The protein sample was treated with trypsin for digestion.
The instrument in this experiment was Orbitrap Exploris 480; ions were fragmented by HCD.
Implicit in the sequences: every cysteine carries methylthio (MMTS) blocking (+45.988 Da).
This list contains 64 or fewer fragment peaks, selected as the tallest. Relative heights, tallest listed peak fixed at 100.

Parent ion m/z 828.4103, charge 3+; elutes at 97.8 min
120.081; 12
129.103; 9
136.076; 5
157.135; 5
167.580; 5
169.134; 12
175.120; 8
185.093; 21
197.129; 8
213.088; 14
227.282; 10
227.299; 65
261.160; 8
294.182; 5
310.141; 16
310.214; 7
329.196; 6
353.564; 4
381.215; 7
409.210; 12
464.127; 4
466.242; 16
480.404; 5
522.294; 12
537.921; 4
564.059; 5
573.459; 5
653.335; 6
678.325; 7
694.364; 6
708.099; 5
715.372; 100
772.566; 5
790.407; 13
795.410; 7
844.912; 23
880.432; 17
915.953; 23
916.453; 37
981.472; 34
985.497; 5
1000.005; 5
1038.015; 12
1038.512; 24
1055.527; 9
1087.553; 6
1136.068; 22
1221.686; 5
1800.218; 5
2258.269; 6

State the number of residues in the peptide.
23 residues.

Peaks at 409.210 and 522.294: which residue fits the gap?
Delta = 113.084; match: leucine or isoleucine (L/I) (residue mass 113.084).

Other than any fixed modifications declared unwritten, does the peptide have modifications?
No, nothing to report.

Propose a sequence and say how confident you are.
DPPVLMAAGSDPALWQRPDSFGR
Reliability: 99%
Runners-up: nothing close

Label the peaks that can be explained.
715.372 y12^2, 916.453 y17^2 M+1, 981.472 y18^2, 1038.512 y19^2 M+1, 915.953 y17^2, 844.912 y15^2, 1136.068 y21^2, 185.093 a2, 880.432 y16^2, 310.141 b3, 466.242 y4, 213.088 b2, 409.210 b4, 120.081 immonium F, 522.294 b5, 1038.015 y19^2, 169.134 int PV-CO, 175.120 y1, 197.129 int PV, 795.410 b8, 310.214 int PVL, 678.325 y6, 381.215 a4, 653.335 b6, 1087.553 y20^2, 294.182 int PPV